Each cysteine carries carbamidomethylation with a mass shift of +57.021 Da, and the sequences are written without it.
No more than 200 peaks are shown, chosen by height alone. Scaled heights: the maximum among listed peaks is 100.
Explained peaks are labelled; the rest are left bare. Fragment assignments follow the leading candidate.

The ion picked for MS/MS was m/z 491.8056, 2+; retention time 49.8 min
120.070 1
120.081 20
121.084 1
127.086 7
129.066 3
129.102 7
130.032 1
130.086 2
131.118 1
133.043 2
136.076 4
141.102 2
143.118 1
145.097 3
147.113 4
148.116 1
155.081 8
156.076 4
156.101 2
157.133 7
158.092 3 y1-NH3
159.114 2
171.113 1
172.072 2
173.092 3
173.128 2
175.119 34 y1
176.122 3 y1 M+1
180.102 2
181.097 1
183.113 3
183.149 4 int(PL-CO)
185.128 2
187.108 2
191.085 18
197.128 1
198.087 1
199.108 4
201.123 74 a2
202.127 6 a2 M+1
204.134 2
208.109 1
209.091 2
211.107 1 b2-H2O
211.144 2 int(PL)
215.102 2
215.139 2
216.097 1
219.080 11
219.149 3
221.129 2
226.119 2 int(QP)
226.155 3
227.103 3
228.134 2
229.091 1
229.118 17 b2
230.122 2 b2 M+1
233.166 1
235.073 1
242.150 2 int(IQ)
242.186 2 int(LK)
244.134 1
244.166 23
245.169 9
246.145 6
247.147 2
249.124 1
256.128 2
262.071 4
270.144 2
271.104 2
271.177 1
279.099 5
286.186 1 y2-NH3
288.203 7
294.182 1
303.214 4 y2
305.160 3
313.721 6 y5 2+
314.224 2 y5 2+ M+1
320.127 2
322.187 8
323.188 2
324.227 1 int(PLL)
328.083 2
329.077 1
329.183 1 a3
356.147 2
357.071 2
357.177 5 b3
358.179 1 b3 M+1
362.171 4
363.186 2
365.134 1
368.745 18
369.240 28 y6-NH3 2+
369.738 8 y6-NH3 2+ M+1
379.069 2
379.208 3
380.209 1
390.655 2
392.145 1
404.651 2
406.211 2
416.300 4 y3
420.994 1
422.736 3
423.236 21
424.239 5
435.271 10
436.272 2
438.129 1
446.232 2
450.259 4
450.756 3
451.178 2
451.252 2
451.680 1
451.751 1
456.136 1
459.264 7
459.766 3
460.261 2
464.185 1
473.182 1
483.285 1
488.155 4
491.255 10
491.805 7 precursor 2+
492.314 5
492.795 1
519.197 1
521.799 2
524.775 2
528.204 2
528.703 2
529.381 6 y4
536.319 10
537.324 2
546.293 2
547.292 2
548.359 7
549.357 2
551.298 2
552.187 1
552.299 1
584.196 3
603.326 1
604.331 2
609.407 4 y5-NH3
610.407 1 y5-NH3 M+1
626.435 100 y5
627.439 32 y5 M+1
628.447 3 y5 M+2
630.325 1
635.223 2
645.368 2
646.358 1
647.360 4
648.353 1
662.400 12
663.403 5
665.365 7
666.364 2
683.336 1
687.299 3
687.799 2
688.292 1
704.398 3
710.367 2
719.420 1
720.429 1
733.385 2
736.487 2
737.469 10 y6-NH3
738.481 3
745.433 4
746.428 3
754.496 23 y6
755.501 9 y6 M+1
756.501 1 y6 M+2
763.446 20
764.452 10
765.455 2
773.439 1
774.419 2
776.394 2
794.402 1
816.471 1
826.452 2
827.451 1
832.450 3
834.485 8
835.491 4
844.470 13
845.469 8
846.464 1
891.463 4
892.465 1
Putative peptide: DIQPLLKR - very high, 99%
Modified residues: none
Precursor mass error: -0.5 ppm
Source protein: Vitellogenin domain-containing protein (pum2, A0A8C4GTF6)
Position in protein: 2133-2140
Protein's organism: Dicentrarchus labrax
Termini: one end was not made by the enzyme

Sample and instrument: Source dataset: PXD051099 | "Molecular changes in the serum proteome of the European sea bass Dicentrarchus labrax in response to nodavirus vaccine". Sample origin: Dicentrarchus labrax. Recorded for this sample: material: blood serum. The proteins were cleaved with trypsin. Recorded on Orbitrap Exploris 480.